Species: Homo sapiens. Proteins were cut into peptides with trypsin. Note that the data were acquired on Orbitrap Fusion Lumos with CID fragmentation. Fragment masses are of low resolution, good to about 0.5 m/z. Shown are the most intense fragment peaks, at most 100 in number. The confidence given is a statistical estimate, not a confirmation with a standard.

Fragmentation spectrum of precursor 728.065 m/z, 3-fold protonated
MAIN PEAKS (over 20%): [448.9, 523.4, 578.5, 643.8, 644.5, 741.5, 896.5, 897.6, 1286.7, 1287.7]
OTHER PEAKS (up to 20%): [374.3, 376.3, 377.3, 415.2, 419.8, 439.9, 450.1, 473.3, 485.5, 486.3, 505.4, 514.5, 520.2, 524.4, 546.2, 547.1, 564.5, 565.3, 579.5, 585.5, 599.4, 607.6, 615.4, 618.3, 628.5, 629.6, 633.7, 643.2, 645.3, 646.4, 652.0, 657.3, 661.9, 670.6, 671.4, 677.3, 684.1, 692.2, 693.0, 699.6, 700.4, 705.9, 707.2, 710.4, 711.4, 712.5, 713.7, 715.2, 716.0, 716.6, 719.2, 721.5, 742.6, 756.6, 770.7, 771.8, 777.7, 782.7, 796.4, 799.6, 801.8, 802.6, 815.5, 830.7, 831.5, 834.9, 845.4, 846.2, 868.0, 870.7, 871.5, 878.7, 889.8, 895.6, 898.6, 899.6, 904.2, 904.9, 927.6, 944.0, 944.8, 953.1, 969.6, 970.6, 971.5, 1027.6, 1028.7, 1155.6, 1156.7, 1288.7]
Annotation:
- y(1) +K[TMT6plex], 376.3
- y(2) +F, 523.4
- y(3) +F, 670.6
- y(4) +E, 799.6
- y(5) +P, 896.5
- y(5)^2+, 448.9
- y(6) +M, 1027.6
- y(6)^2+, 514.5
- y(7)^2+ +W, 607.6
- b(4), 628.5
- b(5) +L, 741.5
- b(7) +PM, 969.6
- b(8) +W, 1155.6
- b(8)^2+, 578.5
- b(9) +M, 1286.7
- b(9)^2+, 643.8
- b(12)^2+ +PEF, 830.7
- b(13)^2+ +F, 904.2
- y(1) M+1, 377.3
- y(2) M+1, 524.4
- b(5) M+1, 742.6
- y(5) M+1, 897.6
- b(7) M+1, 970.6
- y(6) M+1, 1028.7
- b(8) M+1, 1156.7
- b(9) M+1, 1287.7
Top candidate: [TMT6plex]-EAVVLPMWMPEFFK[TMT6plex]
How sure: 99%
Chemical formula: C100[13C]8H162N18[15N]2O23S2 | Monoisotopic mass: 2181.1772 Da | Matched intensity: 65% | From protein: Katanin p60 ATPase-containing subunit A1 (KATNA1, O75449) | Position in protein: 223-236 | Species: Homo sapiens | Order not shown by the fragments: E1-V4, P6-M7